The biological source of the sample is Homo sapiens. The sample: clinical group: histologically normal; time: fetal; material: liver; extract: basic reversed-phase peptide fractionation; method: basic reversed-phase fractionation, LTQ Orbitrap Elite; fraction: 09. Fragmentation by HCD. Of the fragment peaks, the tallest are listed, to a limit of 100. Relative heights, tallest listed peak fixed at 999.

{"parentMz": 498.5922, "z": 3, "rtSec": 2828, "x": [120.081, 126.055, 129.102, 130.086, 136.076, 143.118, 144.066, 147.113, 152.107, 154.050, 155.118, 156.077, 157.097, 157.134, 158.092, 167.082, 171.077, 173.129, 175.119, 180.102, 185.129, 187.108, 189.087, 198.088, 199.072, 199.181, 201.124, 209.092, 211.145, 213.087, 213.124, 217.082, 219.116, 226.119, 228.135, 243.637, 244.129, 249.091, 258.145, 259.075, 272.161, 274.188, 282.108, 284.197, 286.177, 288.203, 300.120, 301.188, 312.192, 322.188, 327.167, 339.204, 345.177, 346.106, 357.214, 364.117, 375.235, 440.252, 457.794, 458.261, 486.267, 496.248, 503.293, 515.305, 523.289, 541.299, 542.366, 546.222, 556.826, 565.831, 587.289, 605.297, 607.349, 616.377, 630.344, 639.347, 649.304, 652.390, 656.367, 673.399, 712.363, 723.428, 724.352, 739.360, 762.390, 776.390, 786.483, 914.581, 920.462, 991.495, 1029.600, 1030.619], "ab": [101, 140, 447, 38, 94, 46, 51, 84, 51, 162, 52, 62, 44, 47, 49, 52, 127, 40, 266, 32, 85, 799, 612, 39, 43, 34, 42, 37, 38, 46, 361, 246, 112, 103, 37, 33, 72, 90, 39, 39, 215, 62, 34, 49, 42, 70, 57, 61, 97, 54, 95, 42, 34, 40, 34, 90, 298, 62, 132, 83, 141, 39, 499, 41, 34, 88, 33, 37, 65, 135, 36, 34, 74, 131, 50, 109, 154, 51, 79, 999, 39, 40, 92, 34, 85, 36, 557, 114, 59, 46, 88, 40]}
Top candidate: SEM[+15.9949]TDKLGLQSLR (confident)
Elemental formula: C61H108N18O23S | Precursor mass error: -0.5 ppm | Explained intensity: 53% | Backbone bonds with an ion: 11 of 12 | From protein: ADP-ribosylation factor 4 (ARF4, P18085) | Observed mass: 1492.755 Da | Residues the ladder does not order: S1-E2
Peaks accounted for: 175.119 is y1, 288.203 is y2, 375.235 is y3, 503.293 is y4, 616.377 is y5, 673.399 is y6, 786.483 is y7, 914.581 is y8, 457.794 is y8^2, 1029.600 is y9, 515.305 is y9^2, 565.831 is y10^2, 639.347 is y11^2, 217.082 is b2, 364.117 is b3, 496.248 is b9^2, 158.092 is y1-NH3, 486.267 is y4-NH3, 243.637 is y4-NH3^2, 656.367 is y6-NH3, 556.826 is y10-H2O^2, 607.349 is y11-CH4SO^2, 630.344 is y11-H2O^2, 199.072 is b2-H2O, 300.120 is b3-CH4SO, 346.106 is b3-H2O, 189.087 is a2, 173.129 is internal-SL-CO, 201.124 is internal-SL, 244.129 is internal-DK, 249.091 is internal-M[+15.9949]T, 284.197 is internal-LGL, 327.167 is internal-TDK-H2O, 345.177 is internal-TDK, 357.214 is internal-DKL, 458.261 is internal-TDKL